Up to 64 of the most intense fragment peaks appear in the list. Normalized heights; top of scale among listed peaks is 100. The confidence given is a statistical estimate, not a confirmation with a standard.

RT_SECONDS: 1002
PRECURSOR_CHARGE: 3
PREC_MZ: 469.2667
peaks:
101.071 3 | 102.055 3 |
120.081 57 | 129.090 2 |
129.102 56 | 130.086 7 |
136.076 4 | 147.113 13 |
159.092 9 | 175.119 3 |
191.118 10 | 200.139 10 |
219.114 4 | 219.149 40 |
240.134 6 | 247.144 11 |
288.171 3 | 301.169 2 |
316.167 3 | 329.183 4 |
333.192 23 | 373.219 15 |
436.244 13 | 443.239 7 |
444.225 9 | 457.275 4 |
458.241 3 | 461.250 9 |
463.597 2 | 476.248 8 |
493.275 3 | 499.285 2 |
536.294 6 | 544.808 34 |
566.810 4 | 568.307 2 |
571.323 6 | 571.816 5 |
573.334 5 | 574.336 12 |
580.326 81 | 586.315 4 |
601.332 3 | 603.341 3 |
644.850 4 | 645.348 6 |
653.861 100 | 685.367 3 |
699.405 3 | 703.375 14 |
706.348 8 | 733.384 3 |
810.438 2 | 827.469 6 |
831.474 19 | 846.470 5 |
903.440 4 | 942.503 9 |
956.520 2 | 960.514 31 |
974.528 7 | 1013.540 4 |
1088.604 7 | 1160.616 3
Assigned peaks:
653.861 y10++
580.326 y9++
120.081 immonium F
129.102 y1-H2O
219.149 a2
544.808 y8++
960.514 y7
333.192 y2
831.474 y6
703.375 y5
436.244 y10+++
147.113 y1
574.336 y4
247.144 b2
200.139 internal-AK
191.118 internal-FA-CO
159.092 immonium W
444.225 y3-NH3
461.250 y3
942.503 y7-H2O
476.248 internal-FAKE
1088.604 y8
443.239 y3-H2O
130.086 y1-NH3
645.348 y10-NH3++
571.323 y9-H2O++
536.294 y8-NH3++
571.816 y9-NH3++
329.183 internal-AKE
219.114 internal-FA
457.275 internal-AKEK
644.850 y10-H2O++
316.167 y2-NH3
685.367 y5-H2O
101.071 immonium Q
102.055 immonium E
499.285 internal-KEIQ
Top candidate: VFAKEKEIQWK [99%]
Mass error: +1.2 ppm
Observed mass: 1404.778 Da

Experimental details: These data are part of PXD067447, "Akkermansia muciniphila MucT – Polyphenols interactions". Taxonomy: Akkermansia muciniphila ATCC BAA-835. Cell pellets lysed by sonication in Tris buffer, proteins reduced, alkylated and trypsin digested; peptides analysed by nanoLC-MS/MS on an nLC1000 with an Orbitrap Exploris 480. Sample conditions: strain: MucT (ATCC BAA-835); material: cells; medium: basal medium; treatment: vehicle control; time: 21 h. Protease used: trypsin. MS/MS on Orbitrap Exploris 480, fragmentation by HCD.